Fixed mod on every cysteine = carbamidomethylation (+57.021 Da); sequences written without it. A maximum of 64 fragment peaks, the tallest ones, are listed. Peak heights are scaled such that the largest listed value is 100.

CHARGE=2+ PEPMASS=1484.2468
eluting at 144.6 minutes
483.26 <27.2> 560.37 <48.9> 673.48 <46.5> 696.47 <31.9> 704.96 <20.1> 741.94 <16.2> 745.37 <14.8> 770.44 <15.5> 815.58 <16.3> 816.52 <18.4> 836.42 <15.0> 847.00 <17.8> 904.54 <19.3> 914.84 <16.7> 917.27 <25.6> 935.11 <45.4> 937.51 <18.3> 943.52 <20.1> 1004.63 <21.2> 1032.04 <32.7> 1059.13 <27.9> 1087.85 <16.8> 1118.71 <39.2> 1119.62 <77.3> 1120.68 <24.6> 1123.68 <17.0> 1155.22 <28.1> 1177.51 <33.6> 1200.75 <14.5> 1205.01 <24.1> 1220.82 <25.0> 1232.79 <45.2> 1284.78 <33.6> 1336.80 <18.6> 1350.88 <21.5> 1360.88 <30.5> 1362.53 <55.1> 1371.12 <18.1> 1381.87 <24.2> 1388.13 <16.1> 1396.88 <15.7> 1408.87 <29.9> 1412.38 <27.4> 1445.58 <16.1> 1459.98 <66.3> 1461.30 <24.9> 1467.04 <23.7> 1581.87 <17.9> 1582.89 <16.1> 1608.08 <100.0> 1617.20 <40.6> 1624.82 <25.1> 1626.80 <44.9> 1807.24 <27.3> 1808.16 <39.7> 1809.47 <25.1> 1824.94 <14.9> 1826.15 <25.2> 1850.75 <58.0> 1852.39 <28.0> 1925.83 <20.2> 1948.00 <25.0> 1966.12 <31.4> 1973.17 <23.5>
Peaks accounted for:
- 1118.71: y10
- 1232.79: y11
- 1360.88: y12
- 1459.98: y13
- 1205.01: y21++
- 560.37: b4
- 673.48: b5
- 904.54: b7
- 1004.63: y9-NH3
- 1948.00: y17-NH3
- 1059.13: y19-H2O++
- 815.58: b6-H2O
- 816.52: b6-NH3
Proposed sequence: (+26)-YLQEICAVDQDFVKNPDVTVEAFLK
Conf.: 0.40
Other possibilities: none of these [0.60]
Precursor neutral mass: 2966.479 Da

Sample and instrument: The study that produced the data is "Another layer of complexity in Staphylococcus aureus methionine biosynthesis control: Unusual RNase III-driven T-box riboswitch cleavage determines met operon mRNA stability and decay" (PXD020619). Source organism: Staphylococcus aureus subsp. aureus str. Newman. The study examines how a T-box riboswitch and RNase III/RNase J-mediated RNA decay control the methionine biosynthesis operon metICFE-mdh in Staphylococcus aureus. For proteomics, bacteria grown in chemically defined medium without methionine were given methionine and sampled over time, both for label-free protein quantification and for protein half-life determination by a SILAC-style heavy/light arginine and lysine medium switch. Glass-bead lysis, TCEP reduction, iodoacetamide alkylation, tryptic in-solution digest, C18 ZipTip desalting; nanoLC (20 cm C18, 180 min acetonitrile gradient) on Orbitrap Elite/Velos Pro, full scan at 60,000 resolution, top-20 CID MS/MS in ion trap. Peptides were produced with trypsin as the protease. Fragmentation mode: CID. Fragment masses are of low resolution, good to about 0.5 m/z.